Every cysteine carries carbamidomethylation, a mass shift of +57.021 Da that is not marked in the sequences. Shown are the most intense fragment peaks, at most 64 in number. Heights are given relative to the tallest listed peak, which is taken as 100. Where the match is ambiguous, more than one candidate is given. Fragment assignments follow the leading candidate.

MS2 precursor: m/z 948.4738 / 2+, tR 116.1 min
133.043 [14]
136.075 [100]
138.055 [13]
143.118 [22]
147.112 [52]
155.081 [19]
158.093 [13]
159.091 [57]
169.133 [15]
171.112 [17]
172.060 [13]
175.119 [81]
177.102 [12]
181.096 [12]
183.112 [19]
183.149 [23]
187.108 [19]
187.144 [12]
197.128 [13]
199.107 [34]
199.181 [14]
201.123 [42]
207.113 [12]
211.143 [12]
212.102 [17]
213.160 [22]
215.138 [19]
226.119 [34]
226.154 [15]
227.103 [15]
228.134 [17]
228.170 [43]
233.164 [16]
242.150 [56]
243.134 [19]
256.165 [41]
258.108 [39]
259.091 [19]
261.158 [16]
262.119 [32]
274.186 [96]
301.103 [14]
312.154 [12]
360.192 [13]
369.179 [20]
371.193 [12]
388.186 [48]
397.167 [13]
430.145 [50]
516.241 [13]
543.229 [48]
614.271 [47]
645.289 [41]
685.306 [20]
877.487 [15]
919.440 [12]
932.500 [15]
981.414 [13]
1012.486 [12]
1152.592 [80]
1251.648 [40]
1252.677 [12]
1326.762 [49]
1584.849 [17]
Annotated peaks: 175.119 is y1 | 274.186 is y2 | 932.500 is y8 | 1152.592 is y10 | 1251.648 is y11 | 388.186 is b3 | 516.241 is b4 | 645.289 is b5 | 158.093 is y1-NH3 | 360.192 is a3 | 371.193 is LQE internal | 136.075 is Y immonium
Peptide: (pyro)-QYLQEVGYTDTILDVR, 90%
Modified residues: cyclisation to pyroglutamate on the N-terminus | Calculated monoisotopic mass: 1894.9313 Da | Precursor error: +0.9 ppm | Explained intensity: 31% | Bonds covered: 7 of 15 | Protein: Striatin-3 (STRN3, Q13033) | Location: 181-196 | Measured neutral mass: 1894.933 Da | Order not fixed by the main ion series: Q1-L3, G7-Y8, T9-D14

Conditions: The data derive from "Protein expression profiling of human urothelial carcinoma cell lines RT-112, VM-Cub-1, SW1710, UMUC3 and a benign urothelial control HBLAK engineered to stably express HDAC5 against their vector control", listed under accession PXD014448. Species of origin: Homo sapiens. Conditions of this sample: strain: VM-CUB-1; material: cultured cells; genotype: empty vector control; health: urothelial carcinoma; medium: DMEM GlutaMAX with 10% fetal calf serum. Digestion enzyme: trypsin. Fragmentation was carried out by HCD, with Q Exactive as the instrument.